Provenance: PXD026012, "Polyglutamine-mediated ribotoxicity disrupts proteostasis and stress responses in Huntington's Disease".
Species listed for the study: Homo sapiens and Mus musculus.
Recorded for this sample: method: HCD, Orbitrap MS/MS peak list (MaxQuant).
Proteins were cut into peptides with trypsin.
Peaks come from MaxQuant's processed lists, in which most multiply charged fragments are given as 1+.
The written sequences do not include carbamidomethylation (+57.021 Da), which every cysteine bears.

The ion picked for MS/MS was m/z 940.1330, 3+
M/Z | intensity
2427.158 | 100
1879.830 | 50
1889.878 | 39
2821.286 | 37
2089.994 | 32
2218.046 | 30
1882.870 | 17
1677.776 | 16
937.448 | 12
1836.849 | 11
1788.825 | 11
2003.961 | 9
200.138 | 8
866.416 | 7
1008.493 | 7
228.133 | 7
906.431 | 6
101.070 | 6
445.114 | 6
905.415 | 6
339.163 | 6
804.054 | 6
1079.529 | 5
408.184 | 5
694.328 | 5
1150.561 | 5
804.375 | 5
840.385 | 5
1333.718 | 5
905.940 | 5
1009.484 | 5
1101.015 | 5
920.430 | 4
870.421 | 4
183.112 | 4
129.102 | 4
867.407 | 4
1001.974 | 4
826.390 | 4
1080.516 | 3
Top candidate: VVHKAFVEVNEEGTEAAAATAGMMTVR [good]
Modified residues: none | Elemental formula: C120H196N34O40S2 | Calculated monoisotopic mass: 2817.3789 Da | Mass error: -0.6 ppm | Share of listed intensity explained: 37% | Bond coverage: 7 of 26 | Measured neutral mass: 2817.377 Da
Interpreted peaks: 339.163 is y6-NH3^2+; 694.328 is y6; 826.390 is b15-NH3^2+; 866.416 is y8; 870.421 is b16^2+; 905.415 is y18^2+; 905.940 is b17^2+; 920.430 is y9-NH3; 937.448 is y9; 1008.493 is y10; 1079.529 is y11; 1150.561 is y12; 1677.776 is y17-H2O; 2427.158 is b24-NH3